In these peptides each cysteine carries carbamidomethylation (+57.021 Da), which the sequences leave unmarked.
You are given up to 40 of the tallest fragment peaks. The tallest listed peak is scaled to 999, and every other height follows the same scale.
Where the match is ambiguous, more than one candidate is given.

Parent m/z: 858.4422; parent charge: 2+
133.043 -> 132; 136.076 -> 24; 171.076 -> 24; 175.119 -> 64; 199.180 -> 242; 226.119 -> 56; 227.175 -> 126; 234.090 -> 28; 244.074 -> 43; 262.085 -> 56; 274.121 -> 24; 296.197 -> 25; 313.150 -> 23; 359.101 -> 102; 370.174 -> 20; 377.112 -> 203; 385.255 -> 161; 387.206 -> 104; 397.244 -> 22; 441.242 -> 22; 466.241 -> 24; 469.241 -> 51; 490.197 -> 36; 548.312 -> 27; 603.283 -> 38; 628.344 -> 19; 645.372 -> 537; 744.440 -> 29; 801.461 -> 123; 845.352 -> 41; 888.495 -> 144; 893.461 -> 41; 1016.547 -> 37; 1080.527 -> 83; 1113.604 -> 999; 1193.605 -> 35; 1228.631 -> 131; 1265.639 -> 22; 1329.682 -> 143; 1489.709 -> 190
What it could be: {"IICTDPQSGVPYPLR": "almost certain, 99%"}
Chemical formula: C76H122N20O23S
Measured neutral mass: 1714.870 Da
Order not fixed by the main ion series: P11-Y12, P13-L14
Fragment assignments:
133.043 -> 132 <Imm-C(cam)>; 136.076 -> 24 <Imm-Y>; 171.076 -> 24 <unknown>; 175.119 -> 64 <y1>; 199.180 -> 242 <a2>; 226.119 -> 56 <PQ internal>; 227.175 -> 126 <b2>; 234.090 -> 28 <CT-CO internal>; 244.074 -> 43 <CT-H2O internal>; 262.085 -> 56 <CT internal>; 274.121 -> 24 <IC internal>; 296.197 -> 25 <unknown>; 313.150 -> 23 <PQS internal>; 359.101 -> 102 <CTD-H2O internal>; 370.174 -> 20 <PQSG internal>; 377.112 -> 203 <CTD internal>; 385.255 -> 161 <y3>; 387.206 -> 104 <b3>; 397.244 -> 22 <unknown>; 441.242 -> 22 <unknown>; 466.241 -> 24 <unknown>; 469.241 -> 51 <PQSGV internal>; 490.197 -> 36 <ICTD internal>; 548.312 -> 27 <unknown>; 603.283 -> 38 <b5>; 628.344 -> 19 <y5-NH3>; 645.372 -> 537 <y5>; 744.440 -> 29 <y6>; 801.461 -> 123 <y7>; 845.352 -> 41 <unknown>; 888.495 -> 144 <y8>; 893.461 -> 41 <unknown>; 1016.547 -> 37 <y9>; 1080.527 -> 83 <unknown>; 1113.604 -> 999 <y10>; 1193.605 -> 35 <unknown>; 1228.631 -> 131 <y11>; 1265.639 -> 22 <unknown>; 1329.682 -> 143 <y12>; 1489.709 -> 190 <y13>

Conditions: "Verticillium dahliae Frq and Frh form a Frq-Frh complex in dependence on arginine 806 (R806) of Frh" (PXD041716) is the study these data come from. Source organism: Verticillium dahliae JR2. The sample: strain: JR2; material: mycelium; medium: simulated xylem medium; time: 2 days; extract: GFP pull-down eluate. Digest: trypsin. The mass spectrometer used for acquisition was Q Exactive HF. Note that fragments of known charge are reported as if singly charged.